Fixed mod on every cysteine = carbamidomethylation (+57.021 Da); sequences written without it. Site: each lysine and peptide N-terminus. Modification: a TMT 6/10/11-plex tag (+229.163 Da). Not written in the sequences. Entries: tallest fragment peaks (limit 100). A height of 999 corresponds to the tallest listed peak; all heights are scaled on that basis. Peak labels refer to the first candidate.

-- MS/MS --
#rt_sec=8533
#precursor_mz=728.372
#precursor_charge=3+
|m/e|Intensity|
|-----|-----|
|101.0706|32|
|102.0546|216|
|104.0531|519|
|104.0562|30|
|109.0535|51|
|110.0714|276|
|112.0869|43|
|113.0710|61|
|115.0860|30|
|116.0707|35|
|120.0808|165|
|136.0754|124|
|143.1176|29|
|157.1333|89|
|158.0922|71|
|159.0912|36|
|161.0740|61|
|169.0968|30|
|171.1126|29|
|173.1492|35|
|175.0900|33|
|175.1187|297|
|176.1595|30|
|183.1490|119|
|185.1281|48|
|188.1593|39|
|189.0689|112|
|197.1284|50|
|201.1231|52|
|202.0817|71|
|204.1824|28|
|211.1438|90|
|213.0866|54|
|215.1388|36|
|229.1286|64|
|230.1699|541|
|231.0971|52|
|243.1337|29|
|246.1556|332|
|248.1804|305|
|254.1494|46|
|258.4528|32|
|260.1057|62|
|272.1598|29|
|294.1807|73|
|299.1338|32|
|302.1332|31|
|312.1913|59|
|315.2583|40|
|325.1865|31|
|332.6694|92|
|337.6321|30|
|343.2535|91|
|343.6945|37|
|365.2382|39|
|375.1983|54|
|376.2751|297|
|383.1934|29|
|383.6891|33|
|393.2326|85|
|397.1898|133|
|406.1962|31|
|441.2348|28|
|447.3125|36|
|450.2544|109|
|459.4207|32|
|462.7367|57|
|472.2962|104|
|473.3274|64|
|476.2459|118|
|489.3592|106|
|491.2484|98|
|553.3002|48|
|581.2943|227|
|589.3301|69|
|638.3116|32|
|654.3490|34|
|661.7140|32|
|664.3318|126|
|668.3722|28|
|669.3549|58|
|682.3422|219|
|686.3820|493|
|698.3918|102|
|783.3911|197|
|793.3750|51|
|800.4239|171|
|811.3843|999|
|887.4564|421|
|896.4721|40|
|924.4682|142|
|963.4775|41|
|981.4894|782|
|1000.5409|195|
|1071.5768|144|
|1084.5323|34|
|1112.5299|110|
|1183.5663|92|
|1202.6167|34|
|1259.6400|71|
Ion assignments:
y1 175.1187
y2 246.1556
y3 375.1983
y4 476.2459
y5 589.3301
y6 686.3820
y6^2 343.6945
y7 800.4239
y8 887.4564
y9 1000.5409
y10 1071.5768
y11 1202.6167
y12 1259.6400
b1 393.2326
b2 450.2544
b3 581.2943
b4 682.3422
b5 811.3843
b6 924.4682
b7 981.4894
b8 1112.5299
b9 1183.5663
y1-NH3 158.0922
y2-NH3 229.1286
y6-H2O 668.3722
y6-NH3 669.3549
y7-NH3 783.3911
b4-H2O 664.3318
b5-H2O 793.3750
b7-H2O 963.4775
a1 365.2382
a3 553.3002
a4 654.3490
a6 896.4721
a8 1084.5323
IG-CO internal 143.1176
AL-CO internal 157.1333
GM-CO internal 161.0740
IG internal 171.1126
PL-CO internal 183.1490
AL internal 185.1281
GM internal 189.0689
LT-H2O internal 197.1284
LS internal 201.1231
SN internal 202.0817
PL internal 211.1438
TE-H2O internal 213.0866
LT internal 215.1388
TE internal 231.0971
EI internal 243.1337
ALS-H2O internal 254.1494
GMA internal 260.1057
ALS internal 272.1598
PLT-H2O internal 294.1807
SNP internal 299.1338
TEA internal 302.1332
PLT internal 312.1913
NPL internal 325.1865
PLTE internal 441.2348
imm E 102.0546
imm M 104.0531
imm R-NH3 112.0869
imm Y 136.0754
intact tag 230.1699
Possible identities: {"YGMTEIGMALSNPLTEAR": "high"}
Elemental formula: C91[13C]4H156N23[15N]O30S2
Cleavages seen: 17 of 17
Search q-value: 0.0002
Protein: Malonate--CoA ligase ACSF3, mitochondrial (Acsf3, Q3URE1)
Position in protein: 355-372
Taxon: Mus musculus
Precursor neutral mass: 2182.094 Da

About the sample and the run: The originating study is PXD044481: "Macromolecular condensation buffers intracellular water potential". The material is from Mus musculus. Sample details: material: primary lung fibroblasts; tmt channels: control, hypoosmotic, hyperosmotic, low temperature, high temperature (duplicates) mixed in one run. Digestion protease: trypsin. The instrument in this experiment was Q Exactive; ions were fragmented by HCD.